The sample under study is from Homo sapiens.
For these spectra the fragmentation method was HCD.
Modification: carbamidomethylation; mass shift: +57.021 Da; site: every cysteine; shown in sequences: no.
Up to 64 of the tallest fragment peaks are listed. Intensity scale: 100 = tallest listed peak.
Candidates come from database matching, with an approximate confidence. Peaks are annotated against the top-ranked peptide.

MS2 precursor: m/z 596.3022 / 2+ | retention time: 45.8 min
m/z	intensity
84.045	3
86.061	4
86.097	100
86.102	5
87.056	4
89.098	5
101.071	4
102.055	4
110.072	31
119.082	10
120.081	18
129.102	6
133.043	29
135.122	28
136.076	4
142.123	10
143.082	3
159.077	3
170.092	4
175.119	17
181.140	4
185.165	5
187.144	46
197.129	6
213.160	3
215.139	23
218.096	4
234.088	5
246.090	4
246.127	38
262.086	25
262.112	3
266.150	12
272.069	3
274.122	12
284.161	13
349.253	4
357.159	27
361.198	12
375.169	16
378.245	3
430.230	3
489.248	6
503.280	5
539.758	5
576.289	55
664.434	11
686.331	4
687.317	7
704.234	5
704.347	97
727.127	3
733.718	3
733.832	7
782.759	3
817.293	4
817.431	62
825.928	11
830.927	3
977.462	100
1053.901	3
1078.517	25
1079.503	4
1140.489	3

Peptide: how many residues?
9 residues long.

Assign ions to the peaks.
175.12 -> y1 | 361.20 -> y2 | 576.29 -> y4 | 704.35 -> y5 | 817.43 -> y6 | 977.46 -> y7 | 1078.52 -> y8 | 539.76 -> y8++ | 215.14 -> b2 | 375.17 -> b3 | 687.32 -> y5-NH3 | 197.13 -> b2-H2O | 357.16 -> b3-H2O | 187.14 -> a2 | 234.09 -> internal TC-CO | 246.13 -> internal CI-CO | 262.09 -> internal TC | 274.12 -> internal CI | 84.05 -> imm Q-NH3 | 86.10 -> imm L/I | 101.07 -> imm Q | 133.04 -> imm C(cam)

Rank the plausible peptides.
ITCIQSQWR
Confidence: 99%

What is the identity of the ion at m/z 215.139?
For m/z 215.139, the assignment is b2: the first 2 residues (IT), charge 1+.

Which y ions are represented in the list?
y1, y2, y4, y5, y6, y7 and y8.